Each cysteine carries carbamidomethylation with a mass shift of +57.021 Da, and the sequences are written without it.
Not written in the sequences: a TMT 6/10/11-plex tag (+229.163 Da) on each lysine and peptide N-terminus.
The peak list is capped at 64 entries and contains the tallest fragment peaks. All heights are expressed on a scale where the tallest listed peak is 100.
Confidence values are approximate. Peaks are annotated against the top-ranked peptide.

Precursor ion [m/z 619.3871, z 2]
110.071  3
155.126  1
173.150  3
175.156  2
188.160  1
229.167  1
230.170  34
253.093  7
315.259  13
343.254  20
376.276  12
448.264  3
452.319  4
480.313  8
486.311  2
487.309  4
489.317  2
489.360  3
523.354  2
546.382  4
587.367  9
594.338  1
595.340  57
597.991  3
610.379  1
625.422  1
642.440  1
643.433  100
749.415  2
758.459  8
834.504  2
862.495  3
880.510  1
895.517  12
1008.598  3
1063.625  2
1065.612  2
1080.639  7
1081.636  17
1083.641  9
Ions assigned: 110.07 -> imm(H); 230.17 -> cleaved tag; 253.09 -> int. HD; 315.26 -> a1+; 343.25 -> b1+; 376.28 -> y1+; 448.26 -> y6++; 452.32 -> a2+; 480.31 -> b2+; 595.34 -> b3+; 610.38 -> precursor-H2O++; 625.42 -> y4-H2O+; 643.43 -> y4+; 758.46 -> y5+; 834.50 -> a6+; 862.50 -> b6+; 895.52 -> y6+
First choice: LHDAVPK
Assignment confidence: 40%
Competing matches: something unlisted, 60%

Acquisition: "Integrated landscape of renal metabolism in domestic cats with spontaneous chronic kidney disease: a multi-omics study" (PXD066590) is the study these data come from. The sample material stems from Felis catus. Sample conditions: material: kidney medulla. Digest: trypsin. Acquisition was done on Orbitrap Fusion Lumos.